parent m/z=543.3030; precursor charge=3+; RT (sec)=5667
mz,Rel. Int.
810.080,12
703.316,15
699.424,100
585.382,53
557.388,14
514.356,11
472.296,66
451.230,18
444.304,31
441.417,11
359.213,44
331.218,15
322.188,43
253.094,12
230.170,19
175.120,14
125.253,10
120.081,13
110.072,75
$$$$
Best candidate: [TMT6plex]-EILNILHDEFR
Assignment confidence: 0.99
Modifications: a TMT 6/10/11-plex tag on the N-terminus
Monoisotopic mass: 1626.8932 Da
Explained intensity: 92%
Protein's organism: Danio rerio
Measured neutral mass: 1626.887 Da
Residues whose order the peaks leave open: H7-D8
Assigned peaks:
y1	175.120
y2	322.188
y3	451.230
y5	703.316
b1	359.213
b2	472.296
b3	585.382
b4	699.424
a1	331.218
a2	444.304
a3	557.388
HD internal	253.094
H immonium	110.072
F immonium	120.081
cleaved tag	230.170

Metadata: Sample from Danio rerio. Experimental condition: material: liver; time: 21 days exposure. Protein cleavage by trypsin. The mass spectrometer used for acquisition was Q Exactive.